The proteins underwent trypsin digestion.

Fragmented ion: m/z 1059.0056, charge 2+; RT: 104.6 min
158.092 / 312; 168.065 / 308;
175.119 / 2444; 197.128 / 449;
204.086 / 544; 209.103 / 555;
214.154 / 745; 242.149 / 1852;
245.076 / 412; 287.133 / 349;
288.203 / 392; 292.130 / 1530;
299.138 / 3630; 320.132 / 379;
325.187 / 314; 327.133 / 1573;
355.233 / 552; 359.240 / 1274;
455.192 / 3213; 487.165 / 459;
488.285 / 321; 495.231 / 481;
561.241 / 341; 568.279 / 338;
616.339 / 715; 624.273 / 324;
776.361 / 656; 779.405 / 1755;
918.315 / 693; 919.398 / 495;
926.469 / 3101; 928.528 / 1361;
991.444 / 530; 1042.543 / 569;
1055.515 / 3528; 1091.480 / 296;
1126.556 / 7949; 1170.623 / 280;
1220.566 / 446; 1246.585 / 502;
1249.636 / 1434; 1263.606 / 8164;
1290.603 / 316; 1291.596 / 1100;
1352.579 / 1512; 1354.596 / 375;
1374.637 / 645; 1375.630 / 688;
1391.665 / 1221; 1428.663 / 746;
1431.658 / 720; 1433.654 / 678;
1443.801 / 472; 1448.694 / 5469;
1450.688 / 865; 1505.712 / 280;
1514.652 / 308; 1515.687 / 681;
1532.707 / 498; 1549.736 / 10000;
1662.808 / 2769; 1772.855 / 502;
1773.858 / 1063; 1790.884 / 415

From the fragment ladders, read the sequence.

The precursor's neutral mass is 2115.997 Da, given m/z 1059.0056 and charge 2+.

y ions: C-terminus first, starting mass water plus a proton (19.018):
y1 175.119: +156.101 = R
y2 288.203: +113.084 = L/I
y3 359.240: +71.037 = A
y4 488.285: +129.045 = E
y5 616.339: +128.054 = Q
y6 779.405: +163.066 = Y
y7 926.469: +147.064 = F
y8 1055.515: +129.046 = E
y9 1126.556: +71.041 = A
y10 1263.606: +137.050 = H
y11 1391.665: +128.059 = Q
y12 1448.694: +57.029 = G
y13 1549.736: +101.042 = T
y14 1662.808: +113.072 = L/I
y15 1790.884: +128.076 = Q
From the final y ion to the full peptide (MH+): 326.12 = possibly Y + Y

From a start of one proton (1.007), the b ions read from the N-terminal end:
b2 327.133: +326.126 = possibly Y + Y
b3 455.192: +128.059 = Q
b4 568.279: +113.087 = L/I

These singly charged ions give only part of the sequence: <gap 326.126>QLTGQHAEFYQEALR. I and L are not distinguished.

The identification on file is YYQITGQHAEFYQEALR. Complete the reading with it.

Gap 326.126 -> YY (326.127)
Calculated mass 2116.001 Da; observed 2115.997 Da.

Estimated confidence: confident
Fragment ions: 175.119 (y_1); 288.203 (y_2); 359.240 (y_3); 488.285 (y_4); 616.339 (y_5); 779.405 (y_6); 926.469 (y_7); 1055.515 (y_8); 1126.556 (y_9); 1263.606 (y_10); 1391.665 (y_11); 1448.694 (y_12); 1549.736 (y_13); 1662.808 (y_14); 1790.884 (y_15); 327.133 (b_2); 455.192 (b_3); 568.279 (b_4); 158.092 (y_1-NH3); 1246.585 (y_10-NH3); 1374.637 (y_11-NH3); 1431.658 (y_12-NH3); 1532.707 (y_13-NH3); 1772.855 (y_15-H2O); 1773.858 (y_15-NH3); 299.138 (a_2); 209.103 (int(HA)); 214.154 (int(QI-CO)); 242.149 (int(QI)); 287.133 (int(TGQ)); 292.130 (int(YQ)); 1375.630 (y_11-NH3 iso1)